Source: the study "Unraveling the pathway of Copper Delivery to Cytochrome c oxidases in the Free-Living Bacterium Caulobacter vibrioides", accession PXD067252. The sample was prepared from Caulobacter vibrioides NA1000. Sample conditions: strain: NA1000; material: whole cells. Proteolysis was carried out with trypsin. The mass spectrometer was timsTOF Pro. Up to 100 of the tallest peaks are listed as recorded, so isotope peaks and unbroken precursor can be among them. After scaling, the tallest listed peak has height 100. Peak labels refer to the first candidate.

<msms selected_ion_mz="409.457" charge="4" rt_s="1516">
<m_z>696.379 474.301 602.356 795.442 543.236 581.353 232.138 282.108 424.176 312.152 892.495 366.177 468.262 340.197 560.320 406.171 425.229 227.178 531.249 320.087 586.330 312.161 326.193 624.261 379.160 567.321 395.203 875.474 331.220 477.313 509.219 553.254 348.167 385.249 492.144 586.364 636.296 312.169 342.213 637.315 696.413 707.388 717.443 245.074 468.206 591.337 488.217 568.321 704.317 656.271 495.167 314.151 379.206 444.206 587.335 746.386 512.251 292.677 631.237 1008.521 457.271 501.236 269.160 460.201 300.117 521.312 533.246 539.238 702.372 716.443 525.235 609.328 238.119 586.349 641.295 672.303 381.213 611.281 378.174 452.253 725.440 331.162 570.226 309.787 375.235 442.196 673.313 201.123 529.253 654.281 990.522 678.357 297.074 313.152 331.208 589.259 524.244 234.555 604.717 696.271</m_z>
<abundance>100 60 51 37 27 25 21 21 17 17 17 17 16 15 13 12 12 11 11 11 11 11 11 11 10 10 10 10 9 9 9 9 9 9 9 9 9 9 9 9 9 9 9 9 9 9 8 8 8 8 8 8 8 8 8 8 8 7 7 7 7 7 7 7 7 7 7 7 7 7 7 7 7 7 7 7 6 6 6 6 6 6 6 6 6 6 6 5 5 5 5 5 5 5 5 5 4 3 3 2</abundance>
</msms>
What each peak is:
* 696.379 = y_6
* 795.442 = y_7
* 581.353 = y_5
* 232.138 = y_2
* 282.108 = internal-SPD-H2O
* 312.152 = internal-DPV
* 892.495 = y_8
* 366.177 = internal-DIH
* 468.262 = y_4
* 531.249 = b_5
* 875.474 = y_8-NH3
* 637.315 = internal-PDPVDI
* 444.206 = b_4
* 460.201 = internal-EDKS
* 300.117 = internal-SPD
* 331.162 = internal-DKS
* 678.357 = y_6-H2O
* 331.208 = y_3
Best hit: AEDKSPDPVDIHVGR [99%]
Modified residues: none
Calculated monoisotopic mass: 1633.8060 Da
Matched intensity: 31%
Bond coverage: 9 of 14
From protein: HipB-family transcriptional regulator (CCNA_02755, A0A0H3CBD7)
Position in protein: 2-16
Neutral mass: 1633.799 Da